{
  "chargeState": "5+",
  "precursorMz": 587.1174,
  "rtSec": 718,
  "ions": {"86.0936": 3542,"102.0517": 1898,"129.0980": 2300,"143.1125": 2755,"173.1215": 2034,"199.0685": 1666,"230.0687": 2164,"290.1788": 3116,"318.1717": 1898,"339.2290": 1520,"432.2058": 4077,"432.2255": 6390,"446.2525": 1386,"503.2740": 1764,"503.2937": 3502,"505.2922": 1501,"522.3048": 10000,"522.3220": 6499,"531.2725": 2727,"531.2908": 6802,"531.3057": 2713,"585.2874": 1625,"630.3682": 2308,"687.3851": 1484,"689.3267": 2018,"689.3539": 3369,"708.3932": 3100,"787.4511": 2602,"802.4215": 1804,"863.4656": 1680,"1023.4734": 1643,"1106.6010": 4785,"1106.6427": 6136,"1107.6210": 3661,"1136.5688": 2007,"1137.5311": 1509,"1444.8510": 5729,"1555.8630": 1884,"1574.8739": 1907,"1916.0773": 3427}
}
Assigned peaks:
522.3220	y(4)
708.3932	y(5) +W
505.2922	y(8) 2+ +SLT
1106.6010	y(9) +P
1444.8510	y(12) +PLK
787.4511	y(13) 2+ +E
432.2255	b(3) +(+57.02)-IFN
531.2908	b(4) +V
630.3682	b(5) +V
687.3851	b(6) +G
1555.8630	y(13)-H2O
86.0936	imm. L/I
Plausible peptides:
  (+57.02)-IFNVVGESIDNLEPLKPSLTWPIHR (prob. 0.40)
  anything else (prob. 0.60)
Observed mass: 2930.551 Da

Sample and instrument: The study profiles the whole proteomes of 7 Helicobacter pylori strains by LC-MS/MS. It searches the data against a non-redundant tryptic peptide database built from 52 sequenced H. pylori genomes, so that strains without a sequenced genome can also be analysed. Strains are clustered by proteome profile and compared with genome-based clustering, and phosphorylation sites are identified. Protease for the digest: trypsin.